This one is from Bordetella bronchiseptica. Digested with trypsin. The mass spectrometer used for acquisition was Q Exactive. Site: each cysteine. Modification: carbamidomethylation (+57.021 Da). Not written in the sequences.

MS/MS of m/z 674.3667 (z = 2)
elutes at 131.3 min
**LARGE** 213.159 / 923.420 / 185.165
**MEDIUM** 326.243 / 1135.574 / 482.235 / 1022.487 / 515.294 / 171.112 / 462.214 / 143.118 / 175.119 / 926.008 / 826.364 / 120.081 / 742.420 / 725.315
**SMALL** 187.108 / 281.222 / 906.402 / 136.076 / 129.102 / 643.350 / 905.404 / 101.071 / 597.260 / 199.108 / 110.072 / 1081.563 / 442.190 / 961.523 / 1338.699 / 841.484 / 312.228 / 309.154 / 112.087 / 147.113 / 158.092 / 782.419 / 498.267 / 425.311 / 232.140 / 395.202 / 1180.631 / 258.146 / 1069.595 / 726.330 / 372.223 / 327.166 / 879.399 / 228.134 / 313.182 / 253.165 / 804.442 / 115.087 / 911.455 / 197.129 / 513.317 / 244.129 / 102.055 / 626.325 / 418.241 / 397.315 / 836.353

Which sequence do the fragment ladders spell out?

Given a precursor m/z of 674.3667 and a charge of 2+, the neutral mass equals 1346.719 Da.

y-ion ladder, read starting at the C-terminus, from H2O plus a proton (19.018):
y1 175.119: +156.101 = R
y2 232.140: +57.021 = G
y3 395.202: +163.062 = Y
y4 482.235: +87.033 = S
y5 597.260: +115.025 = D
y6 725.315: +128.055 = Q
y7 826.364: +101.049 = T
y8 923.420: +97.056 = P
y9 1022.487: +99.067 = V
y10 1135.574: +113.087 = L/I
Going from the last y ion to the whole peptide (MH+): 212.15 = a gap (could be L/I + V, in either order)

Reading the b ions from the N-terminus, with a proton (1.007) as the start:
b2 213.159: +212.152 = a gap (could be L/I + V, in either order)
b3 326.243: +113.084 = L/I
b4 425.311: +99.068 = V

That gives <212.152>LVPTQDSYGR; these steps do not settle the rest. Read L as L or I.

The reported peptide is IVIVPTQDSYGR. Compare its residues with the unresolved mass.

IV weighs 212.152, for the gap of 212.152.
Calculated mass 1346.719 Da; observed 1346.719 Da.

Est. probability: 99%
Ion assignments:
101.07 → imm Q
112.09 → imm R-NH3
136.08 → imm Y
158.09 → y1-NH3
175.12 → y1
185.17 → a2
197.13 → internal VP
199.11 → internal PT
213.16 → b2
232.14 → y2
309.15 → internal PTQ-H2O
312.23 → internal VIV
326.24 → b3
327.17 → internal PTQ
395.20 → y3
397.32 → a4
425.31 → b4
442.19 → internal PTQD
462.21 → y8(2+)
482.24 → y4
597.26 → y5
725.32 → y6
826.36 → y7
905.40 → y8-H2O
906.40 → y8-NH3
923.42 → y8
1022.49 → y9
1135.57 → y10
Probably mixed in: VASGVLRPGDEVVVQPSGVR (3+), giving b2 171.11, b3 258.15, y4 418.24, y5 515.29, y6 643.35, y7 742.42, y8 841.48, y10 1069.60, b11 1081.56, b12 1180.63, y13 1338.70